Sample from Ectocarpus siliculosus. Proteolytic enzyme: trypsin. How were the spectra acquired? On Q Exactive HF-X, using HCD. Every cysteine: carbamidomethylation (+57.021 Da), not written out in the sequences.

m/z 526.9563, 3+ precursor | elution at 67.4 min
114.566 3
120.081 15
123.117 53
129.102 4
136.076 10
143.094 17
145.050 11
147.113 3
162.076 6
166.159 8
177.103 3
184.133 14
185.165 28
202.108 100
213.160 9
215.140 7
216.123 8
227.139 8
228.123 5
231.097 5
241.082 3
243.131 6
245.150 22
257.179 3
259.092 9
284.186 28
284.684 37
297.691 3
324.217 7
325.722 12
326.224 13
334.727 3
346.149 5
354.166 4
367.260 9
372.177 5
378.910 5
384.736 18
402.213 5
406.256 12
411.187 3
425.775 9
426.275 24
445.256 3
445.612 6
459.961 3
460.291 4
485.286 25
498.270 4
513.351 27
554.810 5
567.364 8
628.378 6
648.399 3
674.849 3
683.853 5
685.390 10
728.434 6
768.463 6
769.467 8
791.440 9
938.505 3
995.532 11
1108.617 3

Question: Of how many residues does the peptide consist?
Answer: 13 amino acid residues.

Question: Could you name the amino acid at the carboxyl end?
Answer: Lysine, symbol K.

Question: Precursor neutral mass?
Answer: M = (m/z − 1.00728) × 3 = 1577.847 Da.

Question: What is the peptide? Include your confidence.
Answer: VLEELGFYDPIRK - very high

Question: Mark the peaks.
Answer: y1 +K (147.113), y4 +PIR (513.351), y4^2 (257.179), y5 +D (628.378), y6 +Y (791.440), y7 +F (938.505), y8 +G (995.532), y8^2 (498.270), y9 +L (1108.617), y9^2 (554.810), y11^2 +EE (683.853), b2 +VL (213.160), y1-H2O (129.102), y11-H2O^2 (674.849), a2 (185.165), imm F (120.081), imm Y (136.076)

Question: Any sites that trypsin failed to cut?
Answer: 1; cleavage was missed after R12.

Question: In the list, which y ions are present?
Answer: y1, y4, y5, y6, y7, y8, y9 and y11.

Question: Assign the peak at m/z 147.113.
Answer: Identity of m/z 147.113: y1 - the last residue (K), charge 1+.

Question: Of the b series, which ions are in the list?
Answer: b2.